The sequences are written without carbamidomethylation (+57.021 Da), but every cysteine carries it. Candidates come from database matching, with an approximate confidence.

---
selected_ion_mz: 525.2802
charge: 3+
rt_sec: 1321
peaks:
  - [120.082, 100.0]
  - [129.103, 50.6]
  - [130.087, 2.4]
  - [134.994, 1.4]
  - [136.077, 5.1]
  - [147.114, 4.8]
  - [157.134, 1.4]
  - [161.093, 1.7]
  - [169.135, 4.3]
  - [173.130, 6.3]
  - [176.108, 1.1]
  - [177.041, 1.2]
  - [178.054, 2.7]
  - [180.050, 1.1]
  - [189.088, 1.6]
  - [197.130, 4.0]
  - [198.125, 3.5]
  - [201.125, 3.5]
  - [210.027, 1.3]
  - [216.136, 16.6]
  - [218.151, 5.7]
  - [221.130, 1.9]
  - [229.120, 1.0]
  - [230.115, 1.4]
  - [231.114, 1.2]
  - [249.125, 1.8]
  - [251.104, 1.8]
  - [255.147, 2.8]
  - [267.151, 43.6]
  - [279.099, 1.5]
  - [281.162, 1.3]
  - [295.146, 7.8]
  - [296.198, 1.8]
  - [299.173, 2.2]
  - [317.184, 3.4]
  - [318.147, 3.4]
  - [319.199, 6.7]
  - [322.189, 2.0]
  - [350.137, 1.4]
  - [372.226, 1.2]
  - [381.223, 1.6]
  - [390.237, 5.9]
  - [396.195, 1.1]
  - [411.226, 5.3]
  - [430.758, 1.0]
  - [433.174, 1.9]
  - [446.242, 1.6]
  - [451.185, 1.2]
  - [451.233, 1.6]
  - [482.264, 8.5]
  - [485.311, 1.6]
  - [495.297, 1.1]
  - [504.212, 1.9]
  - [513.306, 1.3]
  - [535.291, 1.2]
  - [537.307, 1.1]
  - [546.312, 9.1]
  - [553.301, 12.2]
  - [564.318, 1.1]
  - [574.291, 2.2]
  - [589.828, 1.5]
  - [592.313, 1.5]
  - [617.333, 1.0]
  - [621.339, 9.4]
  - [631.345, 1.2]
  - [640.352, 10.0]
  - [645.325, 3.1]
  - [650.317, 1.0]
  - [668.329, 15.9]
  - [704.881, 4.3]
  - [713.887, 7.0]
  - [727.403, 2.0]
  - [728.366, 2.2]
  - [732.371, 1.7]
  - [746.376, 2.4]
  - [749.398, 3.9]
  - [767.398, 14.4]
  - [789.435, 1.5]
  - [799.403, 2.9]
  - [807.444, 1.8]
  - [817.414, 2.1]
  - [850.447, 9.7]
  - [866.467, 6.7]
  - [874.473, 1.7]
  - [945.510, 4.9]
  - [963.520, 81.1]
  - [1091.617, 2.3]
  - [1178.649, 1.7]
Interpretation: FFTSKPVVDYATAK (0.99)
Molecular formula: C75H112N16O21
Calculated monoisotopic mass: 1572.8188 Da
Precursor error: -0.0 ppm
Share of listed intensity explained: 85%
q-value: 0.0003
Protein match: Glutamate-1-semialdehyde 2,1-aminomutase (hemL, Q1Q3G1)
Location: 387-400
Labelled peaks:
- immonium F, 120.082
- y9, 963.520
- y1-18, 129.103
- a2, 267.151
- int. SK, 216.136
- y6, 668.329
- y7, 767.398
- y5, 553.301
- y12^2+, 640.352
- y10^2+, 546.312
- y9^2+, 482.264
- b2, 295.146
- y13^2+, 713.887
- y8, 866.467
- y3, 319.199
- y4, 390.237
- y2, 218.151
- int. PVVD, 411.226
- immonium Y, 136.077
- y9-18, 945.510
- y1, 147.114
- y13-18^2+, 704.881
- int. PV-28, 169.135
- int. PV, 197.130
- y2-17, 201.125
- int. SK-18, 198.125
- int. TSK, 317.184
- int. PVVDYA, 645.325
- y1-17, 130.087
- y10, 1091.617
- int. PVVDY, 574.291
- int. TSK-18, 299.173
- int. FT-28, 221.130
- int. FT, 249.125
- int. DY-28, 251.104
- b7, 807.444
- int. PVV, 296.198
- y11, 1178.649
- int. TS-28, 161.093
- int. TS, 189.088
- b7-18, 789.435
- int. DY, 279.099
- y11^2+, 589.828
- int. DYA, 350.137
- y12-18^2+, 631.345
- y4-18, 372.226
- int. FT-18, 231.114
- int. DYAT, 451.185
- y5-18, 535.291
- b3, 396.195
- y10-18^2+, 537.307
- y6-18, 650.317

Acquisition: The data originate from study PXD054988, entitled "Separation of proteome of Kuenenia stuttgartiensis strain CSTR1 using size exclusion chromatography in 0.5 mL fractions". Derived from Candidatus Kuenenia stuttgartensis. Sample details: run type: fraction series; strain: CSTR1; material: cell extract; extract: size exclusion fraction F17 (0.5 mL); fraction: F17. The sample was digested using trypsin. Measured on Orbitrap Fusion (HCD).